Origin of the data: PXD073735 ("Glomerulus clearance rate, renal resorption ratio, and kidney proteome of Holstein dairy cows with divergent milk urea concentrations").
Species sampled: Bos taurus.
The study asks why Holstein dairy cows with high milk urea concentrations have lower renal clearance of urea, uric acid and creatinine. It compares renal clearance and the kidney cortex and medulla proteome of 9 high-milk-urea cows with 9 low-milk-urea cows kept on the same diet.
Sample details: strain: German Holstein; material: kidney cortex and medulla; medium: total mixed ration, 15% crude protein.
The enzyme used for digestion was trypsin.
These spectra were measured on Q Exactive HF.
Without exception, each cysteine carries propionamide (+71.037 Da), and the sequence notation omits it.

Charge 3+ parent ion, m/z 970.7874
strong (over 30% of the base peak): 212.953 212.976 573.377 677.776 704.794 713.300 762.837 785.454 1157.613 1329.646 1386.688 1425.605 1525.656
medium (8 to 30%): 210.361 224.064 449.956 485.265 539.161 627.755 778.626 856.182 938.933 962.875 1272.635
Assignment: DM(ox)PHPLAGSSSEEAVGGDSTPSPDLLTAR, 0.90
Modifications: oxidation on M2
Elemental formula: C120H192N34O48S
Calculated mass: 2909.3349 Da
Matched intensity: 54%
Bond coverage: 9 of 28
Source protein: Sorting nexin-30 (SNX30, A0AAA9SEU1)
Protein's organism: Bos taurus
Neutral mass: 2909.340 Da
Order not shown by the fragments: D1-E13, S19-T20, P21-S22, P23-D24, L25-R29
Peaks accounted for: 573.377 = y5 | 785.454 = y7 | 485.265 = y9^2+ | 1157.613 = y11 | 1272.635 = y12 | 1329.646 = y13 | 1386.688 = y14 | 677.776 = b13^2+ | 1425.605 = b14 | 713.300 = b14^2+ | 762.837 = b15^2+